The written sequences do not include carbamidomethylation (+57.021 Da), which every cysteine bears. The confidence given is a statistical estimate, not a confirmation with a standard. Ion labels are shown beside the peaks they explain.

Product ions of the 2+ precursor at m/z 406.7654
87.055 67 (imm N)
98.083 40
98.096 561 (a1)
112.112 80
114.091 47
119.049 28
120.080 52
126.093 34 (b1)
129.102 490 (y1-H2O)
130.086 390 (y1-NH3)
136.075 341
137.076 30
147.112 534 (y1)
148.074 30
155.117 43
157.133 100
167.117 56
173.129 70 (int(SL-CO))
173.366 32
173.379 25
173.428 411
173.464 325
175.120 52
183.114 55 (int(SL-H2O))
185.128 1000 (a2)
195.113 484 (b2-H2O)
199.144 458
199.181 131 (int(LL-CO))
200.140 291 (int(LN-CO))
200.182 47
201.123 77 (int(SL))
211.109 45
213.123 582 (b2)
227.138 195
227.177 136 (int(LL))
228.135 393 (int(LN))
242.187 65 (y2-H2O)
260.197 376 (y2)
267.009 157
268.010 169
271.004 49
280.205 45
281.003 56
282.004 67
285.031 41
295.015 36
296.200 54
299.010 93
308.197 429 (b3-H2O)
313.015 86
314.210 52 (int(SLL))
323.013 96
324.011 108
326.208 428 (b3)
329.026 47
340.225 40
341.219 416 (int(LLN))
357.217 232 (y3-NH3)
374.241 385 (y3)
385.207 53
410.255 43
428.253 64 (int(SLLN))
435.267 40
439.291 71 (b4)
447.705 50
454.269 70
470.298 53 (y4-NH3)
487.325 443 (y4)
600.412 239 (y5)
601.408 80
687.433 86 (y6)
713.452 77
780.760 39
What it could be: {"(+26)-VSLLNLK": "90%"}
Mass error: -0.6 ppm
Intensity explained: 68%
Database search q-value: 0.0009
From protein: DegT/DnrJ/EryC1/StrS aminotransferase family protein (degT, D5RFH1)
Position in protein: 10-16
Organism: Fusobacterium nucleatum
Stretches of unproven order: none

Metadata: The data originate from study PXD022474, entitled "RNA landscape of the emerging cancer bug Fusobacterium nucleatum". Source organism: Fusobacterium nucleatum subsp. nucleatum ATCC 23726. Sample details: strain: ATCC 23726. Cleaved with trypsin. Precursors were fragmented using HCD; instrument: Orbitrap Fusion.